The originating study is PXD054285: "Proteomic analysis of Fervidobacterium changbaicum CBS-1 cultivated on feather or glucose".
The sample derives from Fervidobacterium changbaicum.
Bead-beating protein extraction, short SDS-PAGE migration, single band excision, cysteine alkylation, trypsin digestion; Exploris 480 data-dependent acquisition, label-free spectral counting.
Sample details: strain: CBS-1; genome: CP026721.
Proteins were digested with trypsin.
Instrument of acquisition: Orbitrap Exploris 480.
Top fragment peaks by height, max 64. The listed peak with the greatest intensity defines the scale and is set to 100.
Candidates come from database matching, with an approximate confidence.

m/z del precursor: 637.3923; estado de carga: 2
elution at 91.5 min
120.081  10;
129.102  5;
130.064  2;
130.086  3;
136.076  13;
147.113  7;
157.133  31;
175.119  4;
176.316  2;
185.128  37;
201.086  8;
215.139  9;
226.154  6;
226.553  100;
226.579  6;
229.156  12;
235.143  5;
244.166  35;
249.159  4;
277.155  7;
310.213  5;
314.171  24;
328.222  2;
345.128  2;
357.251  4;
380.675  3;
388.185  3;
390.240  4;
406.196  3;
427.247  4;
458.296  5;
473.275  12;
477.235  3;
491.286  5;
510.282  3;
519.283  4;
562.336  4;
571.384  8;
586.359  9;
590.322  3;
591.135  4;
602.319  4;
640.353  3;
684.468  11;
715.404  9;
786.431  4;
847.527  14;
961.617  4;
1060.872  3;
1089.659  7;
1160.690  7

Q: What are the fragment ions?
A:
147.113,y1 +K
244.166,y2 +P
357.251,y3 +I
458.296,y4 +T
571.384,y5 +L
684.468,y6 +L
847.527,y7 +Y
1089.659,y9 +EL
1160.690,y10 +A
185.128,b2 +IA
314.171,b3 +E
590.322,b5 +LY
129.102,y1-H2O
130.086,y1-NH3
226.154,y2-H2O
157.133,a2
201.086,AE internal
215.139,LT internal
249.159,LY-CO internal
277.155,LY internal
310.213,LLT-H2O internal
328.222,LLT internal
388.185,ELY-H2O internal
390.240,LYL internal
406.196,ELY internal
477.235,AELY internal
491.286,YLLT internal
519.283,ELYL internal
136.076,immonium Y

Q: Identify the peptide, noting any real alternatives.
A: IAELYLLTIPK (99%)

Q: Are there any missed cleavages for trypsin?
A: No missed sites.

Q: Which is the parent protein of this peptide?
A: Polysaccharide biosynthesis protein (CBS1_08365, A0AAE5XDH3), residues 436 to 446.

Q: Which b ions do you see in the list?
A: b2, b3 and b5.

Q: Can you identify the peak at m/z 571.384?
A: Identity of m/z 571.384: y5 - the last 5 residues (LTIPK), charge 1+.